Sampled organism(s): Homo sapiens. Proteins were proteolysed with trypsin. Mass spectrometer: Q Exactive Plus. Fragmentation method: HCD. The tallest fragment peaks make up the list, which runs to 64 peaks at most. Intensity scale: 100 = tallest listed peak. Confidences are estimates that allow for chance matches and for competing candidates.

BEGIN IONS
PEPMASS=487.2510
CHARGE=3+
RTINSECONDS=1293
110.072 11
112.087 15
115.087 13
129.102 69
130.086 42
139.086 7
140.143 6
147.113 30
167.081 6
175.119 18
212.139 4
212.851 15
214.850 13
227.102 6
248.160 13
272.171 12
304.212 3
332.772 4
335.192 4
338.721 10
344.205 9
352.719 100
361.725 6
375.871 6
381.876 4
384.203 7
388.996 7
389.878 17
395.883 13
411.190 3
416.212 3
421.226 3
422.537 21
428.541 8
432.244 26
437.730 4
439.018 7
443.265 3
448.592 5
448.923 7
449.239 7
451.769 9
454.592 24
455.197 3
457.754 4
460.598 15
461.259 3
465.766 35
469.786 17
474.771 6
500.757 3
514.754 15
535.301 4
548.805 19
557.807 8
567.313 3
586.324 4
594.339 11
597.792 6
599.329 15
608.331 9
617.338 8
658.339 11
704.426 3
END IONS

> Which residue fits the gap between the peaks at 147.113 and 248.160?
Here the gap is 101.047, a match for threonine (T) with its residue mass of 101.048.

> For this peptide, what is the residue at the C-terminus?
Lysine, written K.

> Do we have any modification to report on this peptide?
Yes, it bears phosphorylation on S6.

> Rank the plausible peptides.
KRRPPS[+79.9663]PEPSTK, high, 99%

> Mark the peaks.
112.087 → imm(R-17)
129.102 → y1-18
130.086 → y1-17
147.113 → y1
227.102 → int. PE
248.160 → y2
335.192 → y3
352.719 → b6-98^2
432.244 → y4
454.592 → prec-98^3
465.766 → b8-98^2
514.754 → b8^2
557.807 → b10-98^2
597.792 → b10-18^2
608.331 → b11-98^2
617.338 → y11-98^2
658.339 → y6
704.426 → b6-98

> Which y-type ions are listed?
y1, y2, y3, y4 and y6.

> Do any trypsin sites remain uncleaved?
Missed sites: 2, after K1 and R2.

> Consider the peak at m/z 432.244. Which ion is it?
m/z 432.244 is identified as y4, representing the last 4 residues (PSTK), charge 1+.